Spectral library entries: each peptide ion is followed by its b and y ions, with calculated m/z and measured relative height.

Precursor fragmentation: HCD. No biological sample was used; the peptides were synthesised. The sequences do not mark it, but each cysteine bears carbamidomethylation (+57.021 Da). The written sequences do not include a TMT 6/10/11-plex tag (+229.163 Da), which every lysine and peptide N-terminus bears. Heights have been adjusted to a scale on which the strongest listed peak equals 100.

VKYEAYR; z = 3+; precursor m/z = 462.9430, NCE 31
* 175.119   72 y1
* 329.239   10 b1
* 338.182   4 y2
* 343.752   11 b2²⁺
* 409.219   27 y3
* 425.284   11 b3²⁺
* 489.805   84 b4²⁺
* 525.323   100 b5²⁺
* 529.795   27 y6²⁺
* 538.262   4 y4
* 606.855   65 b6²⁺
* 701.325   6 y5
* 1058.583   6 y6

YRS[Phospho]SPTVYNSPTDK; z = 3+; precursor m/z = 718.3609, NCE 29
* 345.205   13 y4²⁺
* 358.670   4 b3²⁺
* 376.276   14 y1
* 388.721   3 y5²⁺
* 491.303   5 y2
* 501.236   3 b6²⁺
* 549.335   1 b2
* 550.771   8 b7²⁺
* 592.350   7 y3
* 632.302   7 b8²⁺
* 719.375   100 y11²⁺
* 732.840   6 b10²⁺
* 776.435   11 y5
* 889.403   2 b13²⁺
* 890.478   8 y6
* 1053.541   5 y7
* 1152.610   1 y8

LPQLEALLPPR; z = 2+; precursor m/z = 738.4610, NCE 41
* 175.119   16 y1
* 272.172   6 y2
* 343.254   67 b1
* 369.224   47 y3
* 440.307   2 b2
* 482.309   10 y4
* 568.366   15 b3
* 595.393   6 y5
* 666.430   28 y6
* 681.450   9 b4
* 795.472   11 y7
* 810.492   16 b5
* 881.529   27 b6
* 908.556   14 y8
* 994.613   18 b7
* 1036.615   7 y9
* 1107.698   5 b8
* 1133.668   100 y10

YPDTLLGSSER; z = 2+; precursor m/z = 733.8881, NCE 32
* 175.119   28 y1
* 304.162   2 y2
* 391.194   2 y3
* 393.234   79 b1
* 478.226   2 y4
* 490.286   2 b2
* 535.247   7 y5
* 537.775   2 y10²⁺
* 605.313   38 b3
* 648.331   6 y6
* 706.361   11 b4
* 761.415   5 y7
* 819.445   20 b5
* 862.463   57 y8
* 932.529   13 b6
* 977.490   6 y9
* 989.551   6 b7
* 1074.543   100 y10
* 1076.583   5 b8
* 1163.615   3 b9
* 1292.657   10 b10

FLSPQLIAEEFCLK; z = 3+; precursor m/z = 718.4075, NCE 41
* 376.276   72 y1
* 489.360   34 y2
* 490.323   19 b2
* 577.355   69 b3
* 649.390   33 y3
* 796.459   24 y4
* 802.466   100 b5
* 915.550   47 b6
* 925.501   10 y5
* 1028.634   8 b7
* 1054.544   8 y6
* 1099.671   3 b8
* 1125.581   9 y7
* 1238.665   4 y8